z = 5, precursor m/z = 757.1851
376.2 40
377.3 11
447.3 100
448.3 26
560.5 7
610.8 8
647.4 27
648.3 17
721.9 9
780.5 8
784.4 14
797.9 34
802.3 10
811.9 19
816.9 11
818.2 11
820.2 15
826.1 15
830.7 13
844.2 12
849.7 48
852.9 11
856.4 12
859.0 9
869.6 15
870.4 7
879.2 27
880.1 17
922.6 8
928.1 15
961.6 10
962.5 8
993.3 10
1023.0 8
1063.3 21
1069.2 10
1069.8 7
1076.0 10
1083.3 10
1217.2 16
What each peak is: y1 376.2; y1 isotope 377.3; y2 447.3; y2 isotope 448.3; y3 560.5; y4 647.4; b5 780.5; b16-H2O(2+) 961.6; y18(2+) 1063.3; b18(2+) 1083.3
Match: [+229.1629]-HLSNVSSTGSIDMVDS[+79.9663]PQLATLADEVSASLAK[+229.1629]
Conf.: 0.15
Could also be: [+229.1629]-HLSNVSSTGSIDMVDSPQLATLADEVS[+79.9663]ASLAK[+229.1629] (0.15); [+229.1629]-HLSNVSSTGS[+79.9663]IDMVDSPQLATLADEVSASLAK[+229.1629] (0.10); [+229.1629]-HLSNVSS[+79.9663]TGSIDMVDSPQLATLADEVSASLAK[+229.1629] (0.05); another sequence or form (0.55)
The site of the modification is ambiguous.

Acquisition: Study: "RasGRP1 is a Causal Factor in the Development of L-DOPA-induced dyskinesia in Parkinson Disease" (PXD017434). This sample is of Mus musculus origin. Sample details: material: striatum; treatment: L-DOPA; extract: phosphopeptide enrichment (Fe-NTA). Protease: trypsin. Spectra were recorded on Orbitrap Fusion using CID fragmentation. MS2 resolution: low (0.5 m/z tolerance).